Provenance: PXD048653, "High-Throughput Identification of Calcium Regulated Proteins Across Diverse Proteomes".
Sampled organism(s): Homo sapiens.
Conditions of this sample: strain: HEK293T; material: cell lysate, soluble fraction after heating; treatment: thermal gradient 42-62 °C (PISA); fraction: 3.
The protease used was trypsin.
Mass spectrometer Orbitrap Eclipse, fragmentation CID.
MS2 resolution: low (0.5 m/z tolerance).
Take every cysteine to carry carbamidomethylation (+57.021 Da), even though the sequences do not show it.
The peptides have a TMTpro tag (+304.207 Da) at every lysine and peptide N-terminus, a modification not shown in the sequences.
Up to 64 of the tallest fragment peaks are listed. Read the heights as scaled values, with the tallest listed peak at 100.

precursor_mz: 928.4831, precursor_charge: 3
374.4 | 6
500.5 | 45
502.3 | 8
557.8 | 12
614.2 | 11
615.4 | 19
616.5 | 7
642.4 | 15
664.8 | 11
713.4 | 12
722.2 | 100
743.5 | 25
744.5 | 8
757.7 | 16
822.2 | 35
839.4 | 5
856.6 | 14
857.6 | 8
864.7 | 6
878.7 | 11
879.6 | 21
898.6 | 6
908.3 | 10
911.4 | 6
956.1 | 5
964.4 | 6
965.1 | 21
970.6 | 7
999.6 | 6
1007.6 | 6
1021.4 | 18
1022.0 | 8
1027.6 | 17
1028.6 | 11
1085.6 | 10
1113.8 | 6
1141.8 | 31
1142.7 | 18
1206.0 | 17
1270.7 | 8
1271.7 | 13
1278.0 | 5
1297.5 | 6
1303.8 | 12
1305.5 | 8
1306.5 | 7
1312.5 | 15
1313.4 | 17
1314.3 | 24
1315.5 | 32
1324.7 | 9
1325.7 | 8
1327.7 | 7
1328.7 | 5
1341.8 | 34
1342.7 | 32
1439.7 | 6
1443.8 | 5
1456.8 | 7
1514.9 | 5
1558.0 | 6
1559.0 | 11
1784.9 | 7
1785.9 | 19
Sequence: RPTPQDNLTDAENGNIQLQAQR [99%]
PTMs: only the fixed ones | Formula: C109[13C]7H192N36[15N]2O41 | Error: -0.3 ppm | Matched intensity: 62% | Backbone bonds with an ion: 13 of 21 | Source protein: E3 ubiquitin-protein ligase NEDD4 (NEDD4, P46934) | Protein's organism: Homo sapiens | Residues the ladder does not order: R1-D6, N7-L8, N15-I16, A20-Q21
Peak labels:
374.4 | 6 = y3+
500.5 | 45 = b6++
502.3 | 8 = y4+
557.8 | 12 = ?
614.2 | 11 = b8++
615.4 | 19 = y5+
616.5 | 7 = y5+ 13C
642.4 | 15 = b3-NH3+
664.8 | 11 = b9++
713.4 | 12 = ?
722.2 | 100 = b10++
743.5 | 25 = y6+
744.5 | 8 = y6+ 13C
757.7 | 16 = b11++
822.2 | 35 = b12++
839.4 | 5 = ?
856.6 | 14 = y7+ or a5+
857.6 | 8 = ?
864.7 | 6 = ?
878.7 | 11 = ?
879.6 | 21 = ?
898.6 | 6 = b14-H2O++
908.3 | 10 = ?
911.4 | 6 = ?
956.1 | 5 = ?
964.4 | 6 = ?
965.1 | 21 = ?
970.6 | 7 = y8+
999.6 | 6 = b6+
1007.6 | 6 = ?
1021.4 | 18 = b16++
1022.0 | 8 = ?
1027.6 | 17 = y9+
1028.6 | 11 = y9+ 13C
1085.6 | 10 = ?
1113.8 | 6 = ?
1141.8 | 31 = y10+ or b18++
1142.7 | 18 = ?
1206.0 | 17 = b19++
1270.7 | 8 = y11+
1271.7 | 13 = ?
1278.0 | 5 = ?
1297.5 | 6 = ?
1303.8 | 12 = ?
1305.5 | 8 = b21++
1306.5 | 7 = ?
1312.5 | 15 = ?
1313.4 | 17 = ?
1314.3 | 24 = ?
1315.5 | 32 = ?
1324.7 | 9 = y12-NH3+
1325.7 | 8 = y12-NH3+ 13C
1327.7 | 7 = b9+
1328.7 | 5 = b9+ 13C
1341.8 | 34 = y12+
1342.7 | 32 = y12+ 13C
1439.7 | 6 = y13-NH3+
1443.8 | 5 = ?
1456.8 | 7 = y13+
1514.9 | 5 = ?
1558.0 | 6 = y14+
1559.0 | 11 = ?
1784.9 | 7 = y16+
1785.9 | 19 = ?